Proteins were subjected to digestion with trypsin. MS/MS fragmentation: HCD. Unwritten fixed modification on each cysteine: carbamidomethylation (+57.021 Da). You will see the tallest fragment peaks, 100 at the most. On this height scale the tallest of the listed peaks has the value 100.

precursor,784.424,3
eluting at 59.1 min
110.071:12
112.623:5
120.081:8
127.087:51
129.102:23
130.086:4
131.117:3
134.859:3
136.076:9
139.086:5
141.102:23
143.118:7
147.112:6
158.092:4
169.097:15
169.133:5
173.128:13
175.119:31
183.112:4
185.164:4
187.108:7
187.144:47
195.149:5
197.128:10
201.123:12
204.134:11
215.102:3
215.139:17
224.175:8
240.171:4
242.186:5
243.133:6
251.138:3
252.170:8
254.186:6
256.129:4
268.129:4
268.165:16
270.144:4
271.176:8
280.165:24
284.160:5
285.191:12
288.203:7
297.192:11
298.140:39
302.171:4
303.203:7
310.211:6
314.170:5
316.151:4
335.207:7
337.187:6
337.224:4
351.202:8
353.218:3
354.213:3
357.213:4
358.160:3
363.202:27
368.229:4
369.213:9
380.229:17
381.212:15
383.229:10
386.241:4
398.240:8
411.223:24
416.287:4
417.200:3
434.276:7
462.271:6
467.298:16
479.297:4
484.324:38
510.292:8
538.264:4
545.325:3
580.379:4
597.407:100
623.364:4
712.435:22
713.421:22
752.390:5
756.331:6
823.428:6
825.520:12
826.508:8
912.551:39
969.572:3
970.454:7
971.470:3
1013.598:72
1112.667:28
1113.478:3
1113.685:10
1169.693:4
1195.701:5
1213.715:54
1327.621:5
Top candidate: TLTAVHEAM[Oxidation]LEDVVLPAEIVGK
Match probability: 99%
Mods: oxidation on M9; Monoisotopic mass: 2350.2454 Da; Matched intensity: 19%; Cleavages seen: 12 of 21; Observed mass: 2350.250 Da; Residues whose order the peaks leave open: T1-L2, T3-E7, L10-D12, P16-A17
Peak assignments: a2 187.144, y1-H2O 129.102, y7 713.421, b2 215.139, y3-H2O 285.191, imm H 110.071, y2 204.134, b2-H2O 197.128, b4-H2O 369.213, y8 826.508, y3 303.203, b9 970.454, y2-NH3 187.108, y1 147.112, b8 823.428, b12 1327.621, b7 752.390, y7^2+ 357.213, y4 416.287, y1-NH3 130.086, y5 545.325